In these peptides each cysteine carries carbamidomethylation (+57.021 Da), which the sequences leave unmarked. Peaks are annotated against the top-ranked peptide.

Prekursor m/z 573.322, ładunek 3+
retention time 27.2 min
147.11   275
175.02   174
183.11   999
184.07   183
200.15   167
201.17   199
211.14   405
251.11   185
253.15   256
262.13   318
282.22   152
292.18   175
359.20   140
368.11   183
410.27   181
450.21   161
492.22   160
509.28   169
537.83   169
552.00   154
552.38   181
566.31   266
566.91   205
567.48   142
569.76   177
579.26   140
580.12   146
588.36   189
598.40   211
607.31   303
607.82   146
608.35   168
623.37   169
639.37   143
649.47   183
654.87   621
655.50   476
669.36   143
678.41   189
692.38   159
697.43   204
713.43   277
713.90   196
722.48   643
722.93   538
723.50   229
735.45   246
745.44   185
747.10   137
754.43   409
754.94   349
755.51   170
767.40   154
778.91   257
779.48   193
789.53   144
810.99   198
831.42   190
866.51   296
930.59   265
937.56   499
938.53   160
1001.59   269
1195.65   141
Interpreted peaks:
mz,ion
147.11,y1
450.21,y4
831.42,y7
930.59,y8
1001.59,y9
569.76,y10^2
1195.65,y11
598.40,y11^2
654.87,y12^2
754.43,y14^2
810.99,y15^2
211.14,b2
282.22,b3
410.27,b4
359.20,b7^2
183.11,a2
552.38,a6
Candidates:
1. PLAQLGHAVQRPVGM(+15.99)K | 0.95
Molecular formula: C75H128N24O20S
Theoretical neutral mass: 1716.9457 Da
Explained intensity: 32%
Measured neutral mass: 1716.944 Da
Order not shown by the fragments: Q10-P12, V13-M15

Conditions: This sample is of Chlamydomonas reinhardtii origin. Experimental condition: material: cells; genotype: expressing Venus-3xFLAG-tagged chloroplast protein; treatment: anti-FLAG affinity purification; medium: TP medium, air bubbling, 150 umol photons m-2 s-1 light; extract: FLAG pull-down eluate, in-gel tryptic digest. The protease used was trypsin. Acquisition instrument: Orbitrap Fusion Lumos. MS2 resolution: low (0.5 m/z tolerance).